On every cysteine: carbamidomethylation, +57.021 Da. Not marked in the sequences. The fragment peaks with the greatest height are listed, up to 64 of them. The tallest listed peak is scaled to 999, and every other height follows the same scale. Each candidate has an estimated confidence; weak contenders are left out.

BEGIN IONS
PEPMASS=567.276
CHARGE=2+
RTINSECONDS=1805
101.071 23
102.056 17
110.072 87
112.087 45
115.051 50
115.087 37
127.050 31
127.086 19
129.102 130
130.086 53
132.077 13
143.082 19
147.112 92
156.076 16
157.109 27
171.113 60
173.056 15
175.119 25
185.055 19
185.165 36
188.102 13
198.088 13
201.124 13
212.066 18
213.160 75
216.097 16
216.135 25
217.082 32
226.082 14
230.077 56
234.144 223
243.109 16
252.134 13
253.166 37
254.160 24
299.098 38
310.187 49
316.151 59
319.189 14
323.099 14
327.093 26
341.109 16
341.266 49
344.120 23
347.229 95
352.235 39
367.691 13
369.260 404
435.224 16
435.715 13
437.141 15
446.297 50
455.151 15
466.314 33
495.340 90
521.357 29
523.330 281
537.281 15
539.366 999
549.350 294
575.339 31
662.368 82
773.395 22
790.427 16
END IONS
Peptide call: GGDNQSEVISK (near certain)
Modified residues: none | Elemental formula: C45H76N14O20 | Calculated mass: 1132.5360 Da | Matched intensity: 26% | Bond coverage: 9 of 10
Assignments: Imm-Q = 101.07; Imm-E = 102.06; b2 = 115.05; y1-H2O = 129.10; y1-NH3 = 130.09; y1 = 147.11; b3-H2O = 212.07; y2-H2O = 216.14; b3 = 230.08; y2 = 234.14; SEV internal = 316.15; b4-NH3 = 327.09; b4 = 344.12; y3 = 347.23; y4 = 446.30; b5-NH3 = 455.15; y5 = 575.34; y6 = 662.37; y7 = 790.43

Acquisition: Sampled organism(s): Arabidopsis thaliana. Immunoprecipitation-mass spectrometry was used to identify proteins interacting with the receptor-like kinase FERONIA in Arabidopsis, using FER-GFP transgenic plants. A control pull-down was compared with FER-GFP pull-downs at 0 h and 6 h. Sample conditions: genotype: FER-GFP transgenic; treatment: FER-GFP pull-down. Digestion: trypsin. Note that the data were acquired on Q Exactive Plus with HCD fragmentation.